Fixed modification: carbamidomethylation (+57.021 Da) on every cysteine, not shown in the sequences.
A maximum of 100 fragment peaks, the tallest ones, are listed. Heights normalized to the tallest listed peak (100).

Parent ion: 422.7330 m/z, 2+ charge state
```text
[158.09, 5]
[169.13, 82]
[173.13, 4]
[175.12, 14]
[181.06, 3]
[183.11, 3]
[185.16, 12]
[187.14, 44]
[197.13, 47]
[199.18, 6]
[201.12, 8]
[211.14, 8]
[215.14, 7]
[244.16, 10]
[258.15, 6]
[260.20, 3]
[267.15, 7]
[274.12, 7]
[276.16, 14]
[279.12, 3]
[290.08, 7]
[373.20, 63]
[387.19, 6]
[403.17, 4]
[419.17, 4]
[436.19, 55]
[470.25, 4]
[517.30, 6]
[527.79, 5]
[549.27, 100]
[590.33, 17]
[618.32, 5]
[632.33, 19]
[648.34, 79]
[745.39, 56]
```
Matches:
#1 VPVICEK, very strong
Modifications: only the fixed ones
Theoretical neutral mass: 843.4524 Da
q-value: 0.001
Residues whose order the peaks leave open: E6-K7
Fragment matches:
- 276.16: y2
- 436.19: y3
- 549.27: y4
- 648.34: y5
- 745.39: y6
- 373.20: y6^2
- 197.13: b2
- 258.15: y2-18
- 169.13: a2
- 274.12: internal IC
- 290.08: internal CE
- 403.17: internal ICE
- 470.25: internal PVIC

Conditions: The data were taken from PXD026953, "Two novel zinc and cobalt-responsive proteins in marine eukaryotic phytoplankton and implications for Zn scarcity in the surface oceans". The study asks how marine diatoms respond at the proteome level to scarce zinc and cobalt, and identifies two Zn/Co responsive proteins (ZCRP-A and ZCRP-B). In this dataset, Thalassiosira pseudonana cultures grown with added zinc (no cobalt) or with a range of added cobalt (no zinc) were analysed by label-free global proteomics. Experimental condition: organism: Thalassiosira pseudonana; strain: CCMP1335; material: whole cells; treatment: cobalt added (no zinc); time: log phase; medium: EDTA-buffered trace metal seawater medium. The protein sample was treated with trypsin for digestion. What were the spectra measured on? Q Exactive.